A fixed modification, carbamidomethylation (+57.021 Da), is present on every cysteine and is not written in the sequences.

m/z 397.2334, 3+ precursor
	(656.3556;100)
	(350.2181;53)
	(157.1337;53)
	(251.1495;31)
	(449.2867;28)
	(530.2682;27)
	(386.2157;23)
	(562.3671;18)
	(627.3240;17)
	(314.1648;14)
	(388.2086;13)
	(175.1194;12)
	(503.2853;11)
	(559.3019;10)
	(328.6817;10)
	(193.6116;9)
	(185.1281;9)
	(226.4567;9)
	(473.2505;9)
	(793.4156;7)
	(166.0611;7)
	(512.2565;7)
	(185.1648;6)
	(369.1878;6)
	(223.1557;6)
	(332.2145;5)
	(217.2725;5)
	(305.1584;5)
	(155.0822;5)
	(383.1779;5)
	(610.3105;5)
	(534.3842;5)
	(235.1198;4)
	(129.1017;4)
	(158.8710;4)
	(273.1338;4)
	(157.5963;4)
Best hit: AIVLHPGPMVR (fairly high, 90%)
Calculated monoisotopic mass: 1188.6801 Da
Mass error: -1.5 ppm
Bond coverage: 5 of 10
Stretches of unproven order: A1-I2, V3-L4, G7-V10
Peak identities: internal PG at 155.0822, a2 at 157.1337, y1 at 175.1194, b2 at 185.1281, internal HP at 235.1198, y6++ at 328.6817, internal PGPM at 383.1779, y9++ at 503.2853, y5 at 559.3019, y6 at 656.3556, y7 at 793.4156
Probable co-eluting peptide: LHVVLPGSPNR [z=3] - b2 at 251.1495, b3 at 350.2181, y3 at 386.2157, b4 at 449.2867, y4 at 473.2505, y5 at 530.2682, y6 at 627.3240

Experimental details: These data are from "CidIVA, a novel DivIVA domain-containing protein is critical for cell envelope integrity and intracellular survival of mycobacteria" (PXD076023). Sample details: organism: Mycobacterium smegmatis; material: cell lysate immunoprecipitate; treatment: anti-FLAG pull-down; time: 12 h growth. The proteins were cleaved with trypsin. Acquisition: HCD on orbitrap.